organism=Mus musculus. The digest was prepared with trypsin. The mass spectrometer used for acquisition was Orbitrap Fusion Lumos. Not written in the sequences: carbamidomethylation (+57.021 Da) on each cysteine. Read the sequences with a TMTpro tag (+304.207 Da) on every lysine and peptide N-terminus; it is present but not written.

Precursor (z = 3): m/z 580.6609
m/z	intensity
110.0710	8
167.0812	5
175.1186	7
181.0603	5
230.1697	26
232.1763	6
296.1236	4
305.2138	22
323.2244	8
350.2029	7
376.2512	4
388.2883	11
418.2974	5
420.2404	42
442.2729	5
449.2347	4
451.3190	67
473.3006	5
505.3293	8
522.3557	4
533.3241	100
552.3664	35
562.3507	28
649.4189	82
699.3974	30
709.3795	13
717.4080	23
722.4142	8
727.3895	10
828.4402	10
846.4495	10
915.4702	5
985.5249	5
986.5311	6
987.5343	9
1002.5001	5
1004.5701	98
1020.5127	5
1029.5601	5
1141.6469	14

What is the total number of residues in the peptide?
It has 11 residues.

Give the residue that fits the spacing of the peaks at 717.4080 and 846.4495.
Gap: 129.0415 | Match: glutamate (E) | Residue mass: 129.0426

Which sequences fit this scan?
DLPSESSAPTK
P(correct): 0.99

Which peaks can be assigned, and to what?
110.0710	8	unassigned
167.0812	5	unassigned
175.1186	7	unassigned
181.0603	5	unassigned
230.1697	26	unassigned
232.1763	6	unassigned
296.1236	4	unassigned
305.2138	22	tag ion
323.2244	8	unassigned
350.2029	7	unassigned
376.2512	4	unassigned
388.2883	11	unassigned
418.2974	5	unassigned
420.2404	42	b1
442.2729	5	unassigned
449.2347	4	unassigned
451.3190	67	y1
473.3006	5	unassigned
505.3293	8	a2
522.3557	4	unassigned
533.3241	100	b2
552.3664	35	y2
562.3507	28	unassigned
649.4189	82	y3
699.3974	30	b4-H2O
709.3795	13	unassigned
717.4080	23	b4
722.4142	8	unassigned
727.3895	10	unassigned
828.4402	10	b5-H2O
846.4495	10	b5
915.4702	5	b6-H2O
985.5249	5	unassigned
986.5311	6	unassigned
987.5343	9	unassigned
1002.5001	5	b7-H2O
1004.5701	98	unassigned
1020.5127	5	b7
1029.5601	5	unassigned
1141.6469	14	unassigned

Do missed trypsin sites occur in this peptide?
Count: 0.

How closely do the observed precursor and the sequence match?
Error +0.6 ppm vs. calculated m/z 580.6606.